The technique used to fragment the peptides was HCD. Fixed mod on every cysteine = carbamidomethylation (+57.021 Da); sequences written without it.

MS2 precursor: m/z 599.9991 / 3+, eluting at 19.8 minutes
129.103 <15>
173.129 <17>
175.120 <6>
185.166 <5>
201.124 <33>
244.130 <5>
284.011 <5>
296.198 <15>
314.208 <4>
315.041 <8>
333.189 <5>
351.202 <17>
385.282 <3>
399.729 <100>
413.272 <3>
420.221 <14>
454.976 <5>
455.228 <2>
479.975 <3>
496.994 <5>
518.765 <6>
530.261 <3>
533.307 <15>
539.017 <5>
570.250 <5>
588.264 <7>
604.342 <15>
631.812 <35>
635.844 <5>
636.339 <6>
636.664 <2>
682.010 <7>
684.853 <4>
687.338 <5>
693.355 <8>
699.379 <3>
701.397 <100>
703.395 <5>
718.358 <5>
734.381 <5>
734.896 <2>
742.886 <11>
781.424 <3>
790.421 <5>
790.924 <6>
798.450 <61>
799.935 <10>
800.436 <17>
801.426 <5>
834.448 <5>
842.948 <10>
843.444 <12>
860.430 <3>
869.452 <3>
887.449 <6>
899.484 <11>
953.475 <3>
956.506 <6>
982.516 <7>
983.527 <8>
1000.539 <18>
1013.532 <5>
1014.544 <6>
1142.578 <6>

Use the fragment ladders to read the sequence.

Precursor m/z 599.9991, charge 3+, neutral mass 1796.975 Da.

y ladder, read from the C-terminal end, beginning with water plus a proton (19.018):
y1 175.120: +156.102 = R
y3 333.189: +158.069 = a mass that would fit A + S, or G + T
y4 420.221: +87.032 = S
y5 533.307: +113.086 = L/I
y6 604.342: +71.035 = A
y7 701.397: +97.055 = P
y8 798.450: +97.053 = P
y10 1013.532: +215.082 = a mass that would fit N + T, or Q + S
y11 1142.578: +129.046 = E
MH+ minus the last y ion: 655.40 = a gap of unknown composition

b fragments, read from the N-terminus, starting with one proton (1.007):
b2 201.124: +200.117 = a mass that would fit L/I + S, or T + V
b3 314.208: +113.084 = L/I
b4 413.272: +99.064 = V
b? 899.484: +486.212 = a gap of unknown composition
b? 1000.539: +101.055 = T

Given the precursor mass, the b ion at 413.272 and the y ion at 1142.578 break bonds that are 243.14 apart: a mass that would fit D + K, or R + S
Given the precursor mass, the b ion at 899.484 and the y ion at 1013.532 break bonds that are 114.03 apart: N

Sequence with mass gaps: <200.117>LV<243.14>ENTPPALS<158.069>R. Any L could be I.

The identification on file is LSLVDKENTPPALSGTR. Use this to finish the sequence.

The gap of 200.117 is LS, calculated 200.116.
The gap of 243.14 is DK, calculated 243.122.
The gap of 158.069 is GT, calculated 158.069.
Total: 1796.963 Da calculated, 1796.975 Da from the precursor.

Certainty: 99%
Labelled peaks:
y1+	175.120
y3+	333.189
y4+	420.221
y5+	533.307
y6+	604.342
y7+	701.397
y7++	351.202
y8+	798.450
y8++	399.729
y10+	1013.532
y11+	1142.578
y12++	635.844
y13++	693.355
y14++	742.886
y16++	842.948
b2+	201.124
b3+	314.208
b4+	413.272
b8+	899.484
b9+	1000.539
y8-NH3+	781.424
y14-NH3++	734.381
y15-H2O++	790.421
y15-NH3++	790.924
b3-H2O+	296.198
b9-H2O+	982.516
a2+	173.129
a4+	385.282
int. DK	244.130
y16++ isotope	843.444
b9-H2O+ isotope	983.527
y10+ isotope	1014.544